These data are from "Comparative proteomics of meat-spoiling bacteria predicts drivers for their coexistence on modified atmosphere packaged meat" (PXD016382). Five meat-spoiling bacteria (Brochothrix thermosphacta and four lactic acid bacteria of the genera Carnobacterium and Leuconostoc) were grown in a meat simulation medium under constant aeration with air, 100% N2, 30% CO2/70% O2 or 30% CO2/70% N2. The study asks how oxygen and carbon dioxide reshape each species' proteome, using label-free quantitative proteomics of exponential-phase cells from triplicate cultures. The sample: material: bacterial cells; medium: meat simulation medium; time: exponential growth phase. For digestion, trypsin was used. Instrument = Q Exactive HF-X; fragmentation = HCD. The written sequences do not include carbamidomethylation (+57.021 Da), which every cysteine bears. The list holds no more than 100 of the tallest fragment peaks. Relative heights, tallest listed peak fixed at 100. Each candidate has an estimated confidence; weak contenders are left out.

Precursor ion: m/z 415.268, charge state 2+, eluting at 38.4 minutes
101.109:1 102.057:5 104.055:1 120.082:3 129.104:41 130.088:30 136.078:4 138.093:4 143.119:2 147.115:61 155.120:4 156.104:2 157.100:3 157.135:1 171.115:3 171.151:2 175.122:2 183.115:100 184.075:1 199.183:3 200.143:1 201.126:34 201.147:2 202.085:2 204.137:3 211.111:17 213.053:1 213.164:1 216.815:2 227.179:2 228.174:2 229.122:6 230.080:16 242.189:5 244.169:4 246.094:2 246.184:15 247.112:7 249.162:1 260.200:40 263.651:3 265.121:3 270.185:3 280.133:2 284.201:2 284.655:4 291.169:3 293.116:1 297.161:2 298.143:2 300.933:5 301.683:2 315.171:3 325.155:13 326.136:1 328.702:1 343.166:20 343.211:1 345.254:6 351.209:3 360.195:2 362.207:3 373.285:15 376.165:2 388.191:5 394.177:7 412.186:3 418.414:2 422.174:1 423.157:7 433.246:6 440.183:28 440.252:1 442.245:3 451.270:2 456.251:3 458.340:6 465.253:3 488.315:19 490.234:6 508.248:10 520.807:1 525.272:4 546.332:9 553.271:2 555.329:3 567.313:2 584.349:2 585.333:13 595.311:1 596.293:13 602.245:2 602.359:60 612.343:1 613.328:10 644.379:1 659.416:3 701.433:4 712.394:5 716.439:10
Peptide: IGIIAASGK
Reliability: near certain, 99%
Modifications: none
Elemental formula: C37H68N10O11
Theoretical neutral mass: 828.5069 Da
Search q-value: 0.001
Protein match: NAD(P)-dependent oxidoreductase (RAK27_11660, A0AAW9JXH1)
Protein positions: 3-11
Species: Carnobacterium maltaromaticum
Measured neutral mass: 828.521 Da
Order taken from the database: none
Fragment assignments:
147.115  y1
204.137  y2
291.169  y3
362.207  y4
433.246  y5
546.332  y6
659.416  y7
716.439  y8
171.115  b2
284.201  b3
129.104  y1-H2O
130.088  y1-NH3
143.119  a2
101.109  immonium K
Looks chimeric with: EVNDILK (2+), giving b2 229.122, y2 260.200, b3 343.166, y3 373.285, y4 488.315, y5 602.359, y6 701.433